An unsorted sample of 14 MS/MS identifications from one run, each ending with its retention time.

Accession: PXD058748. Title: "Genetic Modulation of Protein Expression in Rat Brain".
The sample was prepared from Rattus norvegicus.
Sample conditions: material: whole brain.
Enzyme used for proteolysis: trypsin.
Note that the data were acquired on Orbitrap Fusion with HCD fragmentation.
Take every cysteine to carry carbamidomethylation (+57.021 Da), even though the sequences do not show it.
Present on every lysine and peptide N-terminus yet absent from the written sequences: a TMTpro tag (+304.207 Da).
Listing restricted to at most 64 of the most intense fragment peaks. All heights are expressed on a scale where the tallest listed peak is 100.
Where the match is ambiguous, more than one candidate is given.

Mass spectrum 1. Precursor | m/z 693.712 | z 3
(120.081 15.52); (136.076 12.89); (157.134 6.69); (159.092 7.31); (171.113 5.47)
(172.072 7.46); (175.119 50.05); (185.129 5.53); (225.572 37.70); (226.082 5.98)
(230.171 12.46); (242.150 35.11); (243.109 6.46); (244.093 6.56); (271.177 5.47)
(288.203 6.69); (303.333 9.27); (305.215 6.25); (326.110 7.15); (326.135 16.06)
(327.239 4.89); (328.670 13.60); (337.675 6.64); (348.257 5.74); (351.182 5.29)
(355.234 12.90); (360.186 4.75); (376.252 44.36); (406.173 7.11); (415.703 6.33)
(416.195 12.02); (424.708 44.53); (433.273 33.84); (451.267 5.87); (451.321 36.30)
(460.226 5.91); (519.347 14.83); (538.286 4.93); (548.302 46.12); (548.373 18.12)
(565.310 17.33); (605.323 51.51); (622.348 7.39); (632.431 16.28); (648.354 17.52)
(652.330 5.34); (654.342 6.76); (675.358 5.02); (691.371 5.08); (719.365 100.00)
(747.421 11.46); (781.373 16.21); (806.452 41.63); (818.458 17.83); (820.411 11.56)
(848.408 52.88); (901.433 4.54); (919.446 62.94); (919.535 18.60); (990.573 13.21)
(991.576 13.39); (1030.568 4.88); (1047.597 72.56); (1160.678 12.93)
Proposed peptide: AGDGNEAIGALIQNYIR - confident
Annotation: 175.119 (y1), 288.203 (y2), 451.267 (y3), 565.310 (y4), 806.452 (y6), 919.535 (y7), 990.573 (y8), 1047.597 (y9), 1160.678 (y10), 376.252 (b1), 433.273 (b2), 548.302 (b3), 605.323 (b4), 719.365 (b5), 848.408 (b6), 919.446 (b7), 271.177 (y2-NH3), 1030.568 (y9-NH3), 901.433 (b7-H2O), 348.257 (a1), 691.371 (a5), 820.411 (a6), 157.134 (AI-CO internal), 171.113 (IG internal), 172.072 (GN internal), 185.129 (AI internal), 226.082 (NE-H2O internal), 242.150 (IQ internal), 243.109 (QN internal), 244.093 (NE internal), 355.234 (LIQ internal), 406.173 (QNY internal), 136.076 (Y immonium), 305.215 (tag ion), 991.576 (y8 13C)
Elution time: 108.3 minutes

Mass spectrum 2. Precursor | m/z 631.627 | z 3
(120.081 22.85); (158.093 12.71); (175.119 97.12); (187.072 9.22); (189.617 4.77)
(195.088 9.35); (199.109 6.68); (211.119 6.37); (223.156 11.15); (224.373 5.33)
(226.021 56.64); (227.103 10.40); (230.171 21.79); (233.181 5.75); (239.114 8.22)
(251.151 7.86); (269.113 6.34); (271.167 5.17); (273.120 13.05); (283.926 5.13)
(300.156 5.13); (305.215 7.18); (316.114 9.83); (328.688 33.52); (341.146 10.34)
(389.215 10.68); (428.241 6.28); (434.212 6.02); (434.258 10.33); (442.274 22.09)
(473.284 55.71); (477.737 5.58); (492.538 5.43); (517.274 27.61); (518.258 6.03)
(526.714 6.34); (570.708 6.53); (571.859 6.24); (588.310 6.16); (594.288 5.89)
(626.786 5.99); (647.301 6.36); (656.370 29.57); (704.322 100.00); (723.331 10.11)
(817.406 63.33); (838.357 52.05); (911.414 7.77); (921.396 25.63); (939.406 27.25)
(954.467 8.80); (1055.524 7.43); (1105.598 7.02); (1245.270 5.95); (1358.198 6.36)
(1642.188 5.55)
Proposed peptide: ECEDTHLGEEVDR - confident
Annotation: 175.119 (y1), 389.215 (y3), 518.258 (y4), 647.301 (y5), 704.322 (y6), 817.406 (y7), 954.467 (y8), 477.737 (y8 2+), 434.258 (b1), 594.288 (b2), 723.331 (b3), 838.357 (b4), 939.406 (b5), 158.093 (y1-NH3), 273.120 (y2-NH3), 921.396 (b5-H2O), 911.414 (a5), 187.072 (GE internal), 211.119 (TH-CO internal), 223.156 (HL-CO internal), 239.114 (TH internal), 251.151 (HL internal), 300.156 (LGE internal), 316.114 (GEE internal), 305.215 (tag ion)
Elution time: 48.8 minutes

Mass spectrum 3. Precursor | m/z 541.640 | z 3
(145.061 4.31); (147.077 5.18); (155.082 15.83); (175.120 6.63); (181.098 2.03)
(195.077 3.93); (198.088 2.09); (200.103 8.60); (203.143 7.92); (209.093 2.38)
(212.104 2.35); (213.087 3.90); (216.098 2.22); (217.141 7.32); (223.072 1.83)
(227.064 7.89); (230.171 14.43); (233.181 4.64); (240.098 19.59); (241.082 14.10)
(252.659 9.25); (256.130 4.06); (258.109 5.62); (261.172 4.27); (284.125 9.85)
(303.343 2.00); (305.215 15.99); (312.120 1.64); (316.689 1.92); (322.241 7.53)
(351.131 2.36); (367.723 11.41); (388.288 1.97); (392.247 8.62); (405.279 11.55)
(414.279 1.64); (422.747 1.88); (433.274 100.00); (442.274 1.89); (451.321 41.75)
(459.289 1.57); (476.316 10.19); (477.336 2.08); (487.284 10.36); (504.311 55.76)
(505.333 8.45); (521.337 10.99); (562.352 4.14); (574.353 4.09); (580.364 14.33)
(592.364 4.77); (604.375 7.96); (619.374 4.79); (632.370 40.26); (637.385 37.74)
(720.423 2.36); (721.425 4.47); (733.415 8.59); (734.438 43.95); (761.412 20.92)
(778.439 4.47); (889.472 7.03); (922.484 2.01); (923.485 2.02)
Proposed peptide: QAQEQPGEK - confident
Annotation: 451.321 (y1), 580.364 (y2), 637.385 (y3), 734.438 (y4), 367.723 (y4 2+), 433.274 (b1), 504.311 (b2), 632.370 (b3), 761.412 (b4), 889.472 (b5), 562.352 (y2-H2O), 619.374 (y3-H2O), 422.747 (y5-H2O 2+), 487.284 (b2-NH3), 405.279 (a1), 476.316 (a2), 604.375 (a3), 733.415 (a4), 155.082 (PG internal), 200.103 (AQ internal), 240.098 (QE-H2O internal), 258.109 (QE internal), 284.125 (PGE internal), 305.215 (tag ion)
Elution time: 37.9 minutes

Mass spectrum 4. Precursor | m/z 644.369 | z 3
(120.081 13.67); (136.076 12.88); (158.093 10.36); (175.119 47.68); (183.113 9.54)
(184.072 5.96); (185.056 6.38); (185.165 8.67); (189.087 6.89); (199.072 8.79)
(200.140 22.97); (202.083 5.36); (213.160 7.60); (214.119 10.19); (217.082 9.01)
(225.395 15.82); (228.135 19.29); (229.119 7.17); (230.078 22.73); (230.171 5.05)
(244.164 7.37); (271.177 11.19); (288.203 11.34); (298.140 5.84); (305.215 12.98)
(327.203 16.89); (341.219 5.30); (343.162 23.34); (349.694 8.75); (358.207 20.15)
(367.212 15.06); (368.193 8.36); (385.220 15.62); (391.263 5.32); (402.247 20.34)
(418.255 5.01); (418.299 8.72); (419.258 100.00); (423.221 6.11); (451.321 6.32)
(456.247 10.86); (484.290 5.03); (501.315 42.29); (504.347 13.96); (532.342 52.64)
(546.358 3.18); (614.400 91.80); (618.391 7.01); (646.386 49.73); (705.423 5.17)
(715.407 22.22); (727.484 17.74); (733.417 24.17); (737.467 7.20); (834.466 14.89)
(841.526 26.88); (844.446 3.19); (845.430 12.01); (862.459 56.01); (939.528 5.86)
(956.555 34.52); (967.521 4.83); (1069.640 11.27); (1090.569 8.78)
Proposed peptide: NLNSEIDNILVNLR - confident
Annotation: 175.119 (y1), 288.203 (y2), 402.247 (y3), 501.315 (y4), 614.400 (y5), 727.484 (y6), 841.526 (y7), 956.555 (y8), 1069.640 (y9), 419.258 (b1), 532.342 (b2), 646.386 (b3), 733.417 (b4), 862.459 (b5), 1090.569 (b7), 158.093 (y1-NH3), 271.177 (y2-NH3), 385.220 (y3-NH3), 484.290 (y4-NH3), 939.528 (y8-NH3), 715.407 (b4-H2O), 844.446 (b5-H2O), 845.430 (b5-NH3), 391.263 (a1), 504.347 (a2), 618.391 (a3), 705.423 (a4), 834.466 (a5), 184.072 (NS-H2O internal), 185.165 (LV-CO internal), 189.087 (SE-CO internal), 199.072 (SE-H2O internal), 200.140 (LN-CO internal), 202.083 (NS internal), 213.160 (LV internal), 214.119 (VN internal), 217.082 (SE internal), 228.135 (LN internal), 229.119 (ID internal), 230.078 (DN internal), 327.203 (LVN internal), 341.219 (NIL internal), 343.162 (IDN internal), 456.247 (IDNI internal), 305.215 (tag ion)
Elution time: 111.4 minutes

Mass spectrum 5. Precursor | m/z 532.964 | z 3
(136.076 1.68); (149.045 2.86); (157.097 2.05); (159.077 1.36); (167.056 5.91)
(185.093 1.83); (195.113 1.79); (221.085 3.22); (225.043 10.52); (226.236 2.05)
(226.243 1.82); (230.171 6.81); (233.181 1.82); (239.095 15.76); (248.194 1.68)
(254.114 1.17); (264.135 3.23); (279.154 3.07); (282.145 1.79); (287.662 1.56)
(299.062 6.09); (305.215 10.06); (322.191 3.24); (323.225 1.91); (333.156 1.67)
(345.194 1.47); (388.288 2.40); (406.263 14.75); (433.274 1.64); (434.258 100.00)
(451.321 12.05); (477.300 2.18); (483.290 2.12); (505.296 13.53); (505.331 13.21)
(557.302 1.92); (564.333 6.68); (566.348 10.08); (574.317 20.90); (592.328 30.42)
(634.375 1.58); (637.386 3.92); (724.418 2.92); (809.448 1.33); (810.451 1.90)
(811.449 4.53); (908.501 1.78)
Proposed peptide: EASPPSSADK - confident
Annotation: 451.321 (y1), 566.348 (y2), 637.386 (y3), 724.418 (y4), 811.449 (y5), 908.501 (y6), 434.258 (b1), 505.296 (b2), 592.328 (b3), 574.317 (b3-H2O), 406.263 (a1), 477.300 (a2), 564.333 (a3), 157.097 (SP-CO internal), 159.077 (AS internal), 185.093 (SP internal), 195.113 (PP internal), 264.135 (SPP-H2O internal), 282.145 (SPP internal), 305.215 (tag ion)
Elution time: 50.4 minutes

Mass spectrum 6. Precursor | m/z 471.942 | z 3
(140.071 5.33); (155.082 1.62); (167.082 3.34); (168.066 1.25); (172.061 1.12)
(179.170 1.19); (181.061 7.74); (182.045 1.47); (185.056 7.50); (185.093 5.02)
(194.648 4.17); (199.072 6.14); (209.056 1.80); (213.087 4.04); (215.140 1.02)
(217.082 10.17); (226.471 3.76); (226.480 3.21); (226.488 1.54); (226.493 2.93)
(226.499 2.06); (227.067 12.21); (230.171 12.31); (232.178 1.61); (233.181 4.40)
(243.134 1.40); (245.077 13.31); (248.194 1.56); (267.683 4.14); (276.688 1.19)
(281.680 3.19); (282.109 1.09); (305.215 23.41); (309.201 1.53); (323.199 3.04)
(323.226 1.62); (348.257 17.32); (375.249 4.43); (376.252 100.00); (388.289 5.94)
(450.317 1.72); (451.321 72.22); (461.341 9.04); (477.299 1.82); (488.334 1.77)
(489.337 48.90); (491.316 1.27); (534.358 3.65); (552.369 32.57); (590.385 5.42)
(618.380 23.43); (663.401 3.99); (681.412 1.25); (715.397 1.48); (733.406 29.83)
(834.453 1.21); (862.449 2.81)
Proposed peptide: ALEDETK - confident
Annotation: 451.321 (y1), 552.369 (y2), 276.688 (y2 2+), 681.412 (y3), 376.252 (b1), 489.337 (b2), 618.380 (b3), 733.406 (b4), 862.449 (b5), 534.358 (y2-H2O), 267.683 (y2-H2O 2+), 663.401 (y3-H2O), 715.397 (b4-H2O), 348.257 (a1), 461.341 (a2), 590.385 (a3), 834.453 (a5), 215.140 (LE-CO internal), 217.082 (ED-CO internal), 227.067 (ED-H2O internal), 243.134 (LE internal), 245.077 (ED internal), 305.215 (tag ion)
Elution time: 62.8 minutes

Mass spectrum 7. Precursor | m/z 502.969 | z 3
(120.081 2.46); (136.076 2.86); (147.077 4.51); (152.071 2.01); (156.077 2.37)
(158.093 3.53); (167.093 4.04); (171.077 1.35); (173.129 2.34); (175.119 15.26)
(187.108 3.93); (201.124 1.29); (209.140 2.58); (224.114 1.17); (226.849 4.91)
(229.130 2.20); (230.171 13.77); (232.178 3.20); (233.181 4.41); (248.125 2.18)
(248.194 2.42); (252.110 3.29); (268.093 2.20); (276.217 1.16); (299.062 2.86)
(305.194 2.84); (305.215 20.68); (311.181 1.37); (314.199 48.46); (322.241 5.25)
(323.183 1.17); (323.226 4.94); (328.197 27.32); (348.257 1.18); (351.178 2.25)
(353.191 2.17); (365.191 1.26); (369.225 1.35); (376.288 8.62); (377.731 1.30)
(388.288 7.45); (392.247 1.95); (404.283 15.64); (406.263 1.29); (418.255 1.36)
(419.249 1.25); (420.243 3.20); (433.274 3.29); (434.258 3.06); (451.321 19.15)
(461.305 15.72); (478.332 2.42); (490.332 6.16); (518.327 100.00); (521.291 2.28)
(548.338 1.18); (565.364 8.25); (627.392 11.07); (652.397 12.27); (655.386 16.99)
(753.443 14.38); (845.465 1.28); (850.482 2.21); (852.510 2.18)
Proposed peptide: VGGHVTSNK - confident
Annotation: 451.321 (y1), 565.364 (y2), 652.397 (y3), 753.443 (y4), 852.510 (y5), 404.283 (b1), 461.305 (b2), 518.327 (b3), 655.386 (b4), 328.197 (b4 2+), 377.731 (b5 2+), 548.338 (y2-NH3), 419.249 (b6-H2O 2+), 376.288 (a1), 490.332 (a3), 627.392 (a4), 173.129 (VT-CO internal), 201.124 (VT internal), 252.110 (GGH internal), 351.178 (GGHV internal), 305.215 (tag ion)
Elution time: 41.2 minutes

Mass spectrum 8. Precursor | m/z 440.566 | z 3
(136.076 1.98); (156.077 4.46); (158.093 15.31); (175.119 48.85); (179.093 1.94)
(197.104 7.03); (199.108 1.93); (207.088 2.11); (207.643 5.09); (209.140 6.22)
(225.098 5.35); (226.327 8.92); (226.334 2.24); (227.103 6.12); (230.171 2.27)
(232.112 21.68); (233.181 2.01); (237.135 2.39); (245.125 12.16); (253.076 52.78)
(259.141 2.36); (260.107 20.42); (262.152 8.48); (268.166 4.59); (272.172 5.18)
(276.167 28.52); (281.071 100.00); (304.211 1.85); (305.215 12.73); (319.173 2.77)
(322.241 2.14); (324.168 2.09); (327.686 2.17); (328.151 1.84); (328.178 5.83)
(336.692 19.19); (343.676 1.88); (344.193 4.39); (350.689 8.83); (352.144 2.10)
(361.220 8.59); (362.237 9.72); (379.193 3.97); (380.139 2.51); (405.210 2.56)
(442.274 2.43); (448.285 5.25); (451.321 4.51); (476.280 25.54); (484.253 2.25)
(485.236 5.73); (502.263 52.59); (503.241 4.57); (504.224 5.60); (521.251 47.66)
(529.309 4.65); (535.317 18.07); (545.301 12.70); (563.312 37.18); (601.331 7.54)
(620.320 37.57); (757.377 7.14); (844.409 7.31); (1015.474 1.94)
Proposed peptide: GNSHVCVSR - confident
Annotation: 175.119 (y1), 262.152 (y2), 361.220 (y3), 521.251 (y4), 620.320 (y5), 757.377 (y6), 379.193 (y6 2+), 844.409 (y7), 362.237 (b1), 476.280 (b2), 563.312 (b3), 350.689 (b4 2+), 158.093 (y1-NH3), 245.125 (y2-NH3), 344.193 (y3-NH3), 503.241 (y4-H2O), 504.224 (y4-NH3), 545.301 (b3-H2O), 448.285 (a2), 535.317 (a3), 197.104 (SH-CO internal), 207.088 (SH-H2O internal), 209.140 (HV-CO internal), 225.098 (SH internal), 232.112 (VC-CO internal), 237.135 (HV internal), 260.107 (VC internal), 324.168 (SHV internal), 305.215 (tag ion)
Elution time: 20.6 minutes

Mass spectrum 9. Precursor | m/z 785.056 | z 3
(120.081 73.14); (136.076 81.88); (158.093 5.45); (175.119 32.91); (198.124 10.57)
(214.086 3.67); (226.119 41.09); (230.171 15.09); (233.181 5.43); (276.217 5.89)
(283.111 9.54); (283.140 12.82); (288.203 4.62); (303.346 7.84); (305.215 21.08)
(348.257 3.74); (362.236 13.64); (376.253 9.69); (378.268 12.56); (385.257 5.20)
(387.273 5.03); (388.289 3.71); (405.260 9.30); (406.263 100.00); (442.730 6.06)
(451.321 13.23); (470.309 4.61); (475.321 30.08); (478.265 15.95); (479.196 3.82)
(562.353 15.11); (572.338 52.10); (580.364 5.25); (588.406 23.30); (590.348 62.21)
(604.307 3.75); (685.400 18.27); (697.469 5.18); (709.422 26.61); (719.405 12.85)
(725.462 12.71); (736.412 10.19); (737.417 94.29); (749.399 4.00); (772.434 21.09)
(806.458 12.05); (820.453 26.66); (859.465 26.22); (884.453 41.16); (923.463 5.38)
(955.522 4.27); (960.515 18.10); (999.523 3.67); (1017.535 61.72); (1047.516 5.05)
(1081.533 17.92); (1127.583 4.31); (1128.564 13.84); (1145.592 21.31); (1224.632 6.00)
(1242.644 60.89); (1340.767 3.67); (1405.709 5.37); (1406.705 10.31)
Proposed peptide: TPSFM[Oxidation]YPQGTSSSQM[Oxidation]VLR - confident
Annotation: 175.119 (y1), 288.203 (y2), 387.273 (y3), 749.399 (y6), 923.463 (y8), 1081.533 (y10), 406.263 (b1), 590.348 (b3), 737.417 (b4), 884.453 (b5), 1047.516 (b6), 158.093 (y1-NH3), 470.309 (y4-CH4SO), 685.400 (y6-CH4SO), 772.434 (y7-CH4SO), 859.465 (y8-CH4SO), 960.515 (y9-CH4SO), 1017.535 (y10-CH4SO), 1145.592 (y11-CH4SO), 1242.644 (y12-CH4SO), 1405.709 (y13-CH4SO), 572.338 (b3-H2O), 719.405 (b4-H2O), 820.453 (b5-CH4SO), 378.268 (a1), 475.321 (a2), 562.353 (a3), 709.422 (a4), 198.124 (PQ-CO internal), 226.119 (PQ internal), 283.140 (PQG internal), 479.196 (PSFM[Oxidation] internal), 120.081 (F immonium), 136.076 (Y immonium), 305.215 (tag ion)
Elution time: 96.2 minutes

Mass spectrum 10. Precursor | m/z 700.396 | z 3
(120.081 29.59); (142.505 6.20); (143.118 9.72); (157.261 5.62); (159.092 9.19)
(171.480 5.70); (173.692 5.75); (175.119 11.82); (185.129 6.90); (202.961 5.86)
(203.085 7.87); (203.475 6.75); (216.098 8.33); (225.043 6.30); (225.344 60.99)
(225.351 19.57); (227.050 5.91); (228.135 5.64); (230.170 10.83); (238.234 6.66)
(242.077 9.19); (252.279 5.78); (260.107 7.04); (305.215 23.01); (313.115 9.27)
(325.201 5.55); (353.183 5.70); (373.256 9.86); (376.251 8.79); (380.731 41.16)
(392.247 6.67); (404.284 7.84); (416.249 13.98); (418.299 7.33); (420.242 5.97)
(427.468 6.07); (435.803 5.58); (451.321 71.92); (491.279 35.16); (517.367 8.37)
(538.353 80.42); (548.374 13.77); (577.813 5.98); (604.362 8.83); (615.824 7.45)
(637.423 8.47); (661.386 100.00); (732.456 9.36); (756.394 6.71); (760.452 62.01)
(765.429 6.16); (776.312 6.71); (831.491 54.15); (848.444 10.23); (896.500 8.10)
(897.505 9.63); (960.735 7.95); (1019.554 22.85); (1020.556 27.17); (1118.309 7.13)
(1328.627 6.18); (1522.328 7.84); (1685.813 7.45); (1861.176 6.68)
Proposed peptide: ADIGVAMGIAGSDVSK - confident
Annotation: 451.321 (y1), 538.353 (y2), 637.423 (y3), 420.242 (y5 2+), 896.500 (y6), 376.251 (b1), 491.279 (b2), 604.362 (b3), 661.386 (b4), 760.452 (b5), 831.491 (b6), 1019.554 (b8), 732.456 (a5), 185.129 (IA internal), 203.085 (AM internal), 216.098 (AGS internal), 228.135 (GVA internal), 260.107 (AMG internal), 305.215 (tag ion), 1020.556 (b8 13C)
Elution time: 110.9 minutes

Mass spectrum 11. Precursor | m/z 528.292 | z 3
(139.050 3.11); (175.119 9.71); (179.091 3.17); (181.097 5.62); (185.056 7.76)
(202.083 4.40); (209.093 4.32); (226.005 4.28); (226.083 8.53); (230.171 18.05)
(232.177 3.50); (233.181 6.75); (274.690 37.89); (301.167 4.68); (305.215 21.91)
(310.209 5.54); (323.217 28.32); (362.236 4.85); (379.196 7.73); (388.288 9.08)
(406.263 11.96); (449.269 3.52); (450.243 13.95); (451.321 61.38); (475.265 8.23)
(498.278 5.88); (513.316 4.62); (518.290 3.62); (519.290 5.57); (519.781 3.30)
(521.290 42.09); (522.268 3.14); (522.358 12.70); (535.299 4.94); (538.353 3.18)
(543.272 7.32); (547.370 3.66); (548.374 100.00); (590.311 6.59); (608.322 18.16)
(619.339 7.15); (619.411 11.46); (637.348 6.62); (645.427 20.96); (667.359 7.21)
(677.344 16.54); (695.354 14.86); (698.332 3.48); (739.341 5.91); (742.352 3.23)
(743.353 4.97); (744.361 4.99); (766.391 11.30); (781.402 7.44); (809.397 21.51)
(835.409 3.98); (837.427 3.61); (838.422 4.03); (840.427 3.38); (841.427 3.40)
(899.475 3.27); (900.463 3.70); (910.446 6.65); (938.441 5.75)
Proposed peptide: TDSSNEPPK - confident
Annotation: 451.321 (y1), 548.374 (y2), 274.690 (y2 2+), 645.427 (y3), 323.217 (y3 2+), 406.263 (b1), 521.290 (b2), 608.322 (b3), 695.354 (b4), 809.397 (b5), 938.441 (b6), 590.311 (b3-H2O), 677.344 (b4-H2O), 667.359 (a4), 781.402 (a5), 910.446 (a6), 202.083 (SN internal), 305.215 (tag ion)
Elution time: 43.2 minutes

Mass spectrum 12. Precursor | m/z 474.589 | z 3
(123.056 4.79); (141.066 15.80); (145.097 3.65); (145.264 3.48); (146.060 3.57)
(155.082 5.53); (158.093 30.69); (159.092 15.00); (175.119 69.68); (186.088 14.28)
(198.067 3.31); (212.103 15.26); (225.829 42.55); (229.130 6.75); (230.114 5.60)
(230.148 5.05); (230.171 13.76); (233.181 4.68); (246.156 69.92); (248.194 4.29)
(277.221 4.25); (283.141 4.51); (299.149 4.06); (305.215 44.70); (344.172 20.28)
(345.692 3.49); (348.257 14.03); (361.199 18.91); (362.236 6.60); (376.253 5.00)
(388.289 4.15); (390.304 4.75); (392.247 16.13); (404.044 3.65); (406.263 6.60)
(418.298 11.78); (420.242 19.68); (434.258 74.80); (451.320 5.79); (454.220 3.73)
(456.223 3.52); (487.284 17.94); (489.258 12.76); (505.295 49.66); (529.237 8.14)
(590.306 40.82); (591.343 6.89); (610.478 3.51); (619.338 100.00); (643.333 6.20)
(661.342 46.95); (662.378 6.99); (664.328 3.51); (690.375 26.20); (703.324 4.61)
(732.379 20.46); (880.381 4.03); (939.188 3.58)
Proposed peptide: EANAAATQWR - confident
Annotation: 175.119 (y1), 361.199 (y2), 489.258 (y3), 590.306 (y4), 661.342 (y5), 732.379 (y6), 434.258 (b1), 505.295 (b2), 619.338 (b3), 690.375 (b4), 158.093 (y1-NH3), 344.172 (y2-NH3), 643.333 (y5-H2O), 487.284 (b2-H2O), 406.263 (a1), 591.343 (a3), 662.378 (a4), 186.088 (AN internal), 212.103 (TQ-H2O internal), 230.114 (TQ internal), 159.092 (W immonium), 305.215 (tag ion)
Elution time: 53.4 minutes

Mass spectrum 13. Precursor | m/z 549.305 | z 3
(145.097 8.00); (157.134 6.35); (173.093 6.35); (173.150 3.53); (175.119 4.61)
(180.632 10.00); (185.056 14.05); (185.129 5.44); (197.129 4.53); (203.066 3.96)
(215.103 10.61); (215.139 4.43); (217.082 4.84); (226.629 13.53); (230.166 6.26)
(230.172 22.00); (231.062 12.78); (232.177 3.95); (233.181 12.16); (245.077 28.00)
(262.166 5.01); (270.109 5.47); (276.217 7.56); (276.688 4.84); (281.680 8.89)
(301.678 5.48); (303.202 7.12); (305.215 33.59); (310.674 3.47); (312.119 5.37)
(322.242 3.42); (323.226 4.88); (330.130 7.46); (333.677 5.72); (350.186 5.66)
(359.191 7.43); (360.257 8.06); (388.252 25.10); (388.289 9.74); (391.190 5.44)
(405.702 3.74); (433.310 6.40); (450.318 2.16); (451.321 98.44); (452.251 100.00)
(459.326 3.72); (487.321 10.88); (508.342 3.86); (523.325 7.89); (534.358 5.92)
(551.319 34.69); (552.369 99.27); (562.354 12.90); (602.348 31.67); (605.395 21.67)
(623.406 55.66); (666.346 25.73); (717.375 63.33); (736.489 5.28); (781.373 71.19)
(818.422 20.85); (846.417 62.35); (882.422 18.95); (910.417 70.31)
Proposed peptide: M[Oxidation]VDDELATK - confident
Annotation: 451.321 (y1), 552.369 (y2), 276.688 (y2 2+), 623.406 (y3), 736.489 (y4), 452.251 (b1), 551.319 (b2), 666.346 (b3), 781.373 (b4), 910.417 (b5), 433.310 (y1-H2O), 534.358 (y2-H2O), 605.395 (y3-H2O), 303.202 (y3-H2O 2+), 487.321 (b2-CH4SO), 602.348 (b3-CH4SO), 717.375 (b4-CH4SO), 846.417 (b5-CH4SO), 523.325 (a2), 882.422 (a5), 145.097 (AT-CO internal), 157.134 (LA-CO internal), 173.093 (AT internal), 185.129 (LA internal), 203.066 (DD-CO internal), 215.103 (VD internal), 217.082 (DE-CO internal), 231.062 (DD internal), 245.077 (DE internal), 330.130 (VDD internal), 305.215 (tag ion)
Elution time: 78.1 minutes

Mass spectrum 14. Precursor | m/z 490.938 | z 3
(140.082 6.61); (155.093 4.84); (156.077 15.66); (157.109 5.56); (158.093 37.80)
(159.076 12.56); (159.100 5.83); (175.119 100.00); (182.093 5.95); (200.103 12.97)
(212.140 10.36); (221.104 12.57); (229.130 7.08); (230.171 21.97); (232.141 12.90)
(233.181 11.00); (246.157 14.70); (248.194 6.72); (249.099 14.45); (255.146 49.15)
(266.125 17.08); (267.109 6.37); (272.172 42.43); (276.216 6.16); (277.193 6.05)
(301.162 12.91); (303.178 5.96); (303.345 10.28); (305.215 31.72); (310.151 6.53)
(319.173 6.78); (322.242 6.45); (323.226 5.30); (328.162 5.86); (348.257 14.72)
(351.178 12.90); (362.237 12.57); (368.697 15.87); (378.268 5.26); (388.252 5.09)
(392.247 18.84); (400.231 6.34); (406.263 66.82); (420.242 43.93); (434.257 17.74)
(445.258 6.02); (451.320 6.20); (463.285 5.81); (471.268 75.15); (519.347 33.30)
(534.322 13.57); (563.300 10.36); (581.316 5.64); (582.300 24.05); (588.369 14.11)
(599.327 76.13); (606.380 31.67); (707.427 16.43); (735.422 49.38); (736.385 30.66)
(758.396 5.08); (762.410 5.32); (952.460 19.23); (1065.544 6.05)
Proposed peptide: TLSEHQAQPR - confident
Annotation: 175.119 (y1), 272.172 (y2), 400.231 (y3), 471.268 (y4), 599.327 (y5), 736.385 (y6), 368.697 (y6 2+), 952.460 (y8), 1065.544 (y9), 406.263 (b1), 519.347 (b2), 606.380 (b3), 735.422 (b4), 157.109 (y1-H2O), 158.093 (y1-NH3), 255.146 (y2-NH3), 582.300 (y5-NH3), 588.369 (b3-H2O), 378.268 (a1), 707.427 (a4), 200.103 (QA internal), 249.099 (EH-H2O internal), 266.125 (HQ internal), 267.109 (EH internal), 328.162 (QAQ internal), 305.215 (tag ion)
Elution time: 27.4 minutes